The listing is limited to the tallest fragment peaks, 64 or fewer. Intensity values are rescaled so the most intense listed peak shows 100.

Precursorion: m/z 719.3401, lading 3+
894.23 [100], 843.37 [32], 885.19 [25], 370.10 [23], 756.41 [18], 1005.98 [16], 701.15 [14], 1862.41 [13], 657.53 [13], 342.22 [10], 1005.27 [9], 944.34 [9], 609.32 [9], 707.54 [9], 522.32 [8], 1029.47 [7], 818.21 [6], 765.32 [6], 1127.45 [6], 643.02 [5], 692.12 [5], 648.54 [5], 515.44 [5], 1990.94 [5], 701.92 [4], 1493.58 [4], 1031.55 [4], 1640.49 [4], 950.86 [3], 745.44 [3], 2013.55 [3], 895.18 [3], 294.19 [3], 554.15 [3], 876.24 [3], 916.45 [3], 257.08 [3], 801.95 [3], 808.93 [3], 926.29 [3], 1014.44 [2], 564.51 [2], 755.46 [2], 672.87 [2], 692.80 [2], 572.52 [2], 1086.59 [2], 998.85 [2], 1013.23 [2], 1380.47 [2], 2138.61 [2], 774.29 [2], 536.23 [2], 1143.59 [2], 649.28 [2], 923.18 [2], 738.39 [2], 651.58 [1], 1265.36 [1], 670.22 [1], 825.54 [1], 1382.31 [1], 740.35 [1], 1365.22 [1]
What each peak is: 894.23 -> y19^2, 843.37 -> y7, 885.19 -> y19-H2O^2 or y19-NH3^2, 370.10 -> b4, 756.41 -> y6, 701.15 -> y14^2 or b17^2, 657.53 -> b16^2, 342.22 -> a4, 1005.27 -> b22^2, 609.32 -> y5, 522.32 -> y4, 1029.47 -> y8, 1127.45 -> b15, 515.44 -> y8^2, 950.86 -> y20^2, 294.19 -> y2, 554.15 -> b6, 257.08 -> b3, 801.95 -> y17^2, 808.93 -> b19-H2O^2, 926.29 -> b12, 564.51 -> b15^2, 755.46 -> b9, 672.87 -> y13^2
Leading candidate: AANIPSGGSGGGSGGWSFSDLFK
Confidence in the match: very high, 99%
Could also be: none
Cleavages seen: 13 of 22
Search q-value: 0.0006
Source protein: Uncharacterized protein (NPIL_72661, A0A8X6MMH5)
Protein positions: 390-412
Organism: Nephila pilipes
Measured neutral mass: 2154.998 Da

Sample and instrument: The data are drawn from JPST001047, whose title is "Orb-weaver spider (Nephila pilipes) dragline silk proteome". The sample comes from Nephila pilipes. Recorded for this sample: material: dragline silk. Digestion of the proteins employed trypsin. Data acquired on LTQ Orbitrap. The fragment scans are low resolution (about ±0.5 m/z).